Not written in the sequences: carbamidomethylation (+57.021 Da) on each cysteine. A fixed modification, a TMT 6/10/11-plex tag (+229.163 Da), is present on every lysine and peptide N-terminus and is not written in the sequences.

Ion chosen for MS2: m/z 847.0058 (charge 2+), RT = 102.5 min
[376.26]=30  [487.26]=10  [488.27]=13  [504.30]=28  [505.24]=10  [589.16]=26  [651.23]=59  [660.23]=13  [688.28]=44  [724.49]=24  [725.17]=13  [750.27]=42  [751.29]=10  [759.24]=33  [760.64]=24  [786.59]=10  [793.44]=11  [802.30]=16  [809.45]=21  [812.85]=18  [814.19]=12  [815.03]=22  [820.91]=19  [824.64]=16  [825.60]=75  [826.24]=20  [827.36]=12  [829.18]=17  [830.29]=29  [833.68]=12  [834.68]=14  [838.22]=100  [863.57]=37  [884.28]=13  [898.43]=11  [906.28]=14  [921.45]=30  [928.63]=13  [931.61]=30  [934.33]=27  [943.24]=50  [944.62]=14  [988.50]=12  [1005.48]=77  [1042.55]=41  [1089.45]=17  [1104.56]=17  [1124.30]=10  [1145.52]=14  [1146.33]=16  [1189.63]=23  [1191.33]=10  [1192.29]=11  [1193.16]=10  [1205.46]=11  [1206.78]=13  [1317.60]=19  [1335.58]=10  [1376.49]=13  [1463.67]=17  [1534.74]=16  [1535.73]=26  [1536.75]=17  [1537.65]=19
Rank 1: SGNTVAALVFQK
Probability correct: 99%
Mods: only the fixed ones
Molecular formula: C71[13C]8H131N17[15N]2O21
Calculated mass: 1691.9976 Da
Matched intensity: 53%
Bonds covered: 10 of 11
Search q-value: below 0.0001
Order taken from the database: G2-N3
Assignments: 376.26: y1 | 487.26: y2-NH3 | 488.27: b3 | 504.30: y2 | 505.24: y2 M+1 | 589.16: b4 | 651.23: y3 | 660.23: a5 or y10++ | 688.28: b5 | 750.27: y4 | 751.29: y4 M+1 | 759.24: b6 | 830.29: b7 | 838.22: prec-H2O++ | 863.57: y5 | 934.33: y6 | 943.24: b8 | 988.50: y7-NH3 | 1005.48: y7 | 1042.55: b9 | 1104.56: y8 | 1189.63: b10 | 1205.46: y9 | 1317.60: b11 | 1376.49: y11

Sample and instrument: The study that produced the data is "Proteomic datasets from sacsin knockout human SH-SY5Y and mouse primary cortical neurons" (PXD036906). Sample origin: Mus musculus. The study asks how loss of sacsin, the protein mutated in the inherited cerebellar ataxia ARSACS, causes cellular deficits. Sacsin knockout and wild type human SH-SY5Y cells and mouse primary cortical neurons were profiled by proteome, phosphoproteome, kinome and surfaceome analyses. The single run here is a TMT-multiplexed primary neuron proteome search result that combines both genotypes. Protease for the digest: trypsin. These are CID spectra. Fragment m/z values are accurate only to about 0.5.